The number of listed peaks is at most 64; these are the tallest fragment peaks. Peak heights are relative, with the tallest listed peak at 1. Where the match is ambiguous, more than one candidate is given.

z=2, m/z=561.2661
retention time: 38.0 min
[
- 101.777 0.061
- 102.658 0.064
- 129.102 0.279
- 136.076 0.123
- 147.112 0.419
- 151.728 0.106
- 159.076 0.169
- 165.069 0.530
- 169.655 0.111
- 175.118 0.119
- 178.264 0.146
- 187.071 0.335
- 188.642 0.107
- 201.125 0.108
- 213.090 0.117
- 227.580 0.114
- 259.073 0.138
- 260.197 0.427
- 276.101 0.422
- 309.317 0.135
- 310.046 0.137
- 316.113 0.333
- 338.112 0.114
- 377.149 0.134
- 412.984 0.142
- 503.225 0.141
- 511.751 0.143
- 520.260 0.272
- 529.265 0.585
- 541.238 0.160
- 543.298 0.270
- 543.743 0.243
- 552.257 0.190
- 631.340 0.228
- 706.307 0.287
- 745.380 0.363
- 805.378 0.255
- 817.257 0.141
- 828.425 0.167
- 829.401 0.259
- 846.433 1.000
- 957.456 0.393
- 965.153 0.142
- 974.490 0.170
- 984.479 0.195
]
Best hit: M[Oxidation]QTNNQELK [0.99]
Elemental formula: C44H76N14O18S
Calculated mass: 1120.5183 Da
Error: -0.6 ppm
Share of listed intensity explained: 51%
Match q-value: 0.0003
Residues the ladder does not order: N5-E7
What each peak is:
147.11,y1 +K
260.20,y2 +L
631.34,y5 +NQE
745.38,y6 +N
846.43,y7 +T
974.49,y8 +Q
276.10,b2 +M[Oxidation]Q
377.15,b3 +T
129.10,y1-H2O
828.43,y7-H2O
829.40,y7-NH3
957.46,y8-NH3
259.07,b2-NH3
541.24,b5-CH4SO
529.27,precursor-CH4SO^2
552.26,precursor-H2O^2

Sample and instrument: The sample: organism: Saccharomyces cerevisiae. For digestion, trypsin was used. Acquired with HCD fragmentation.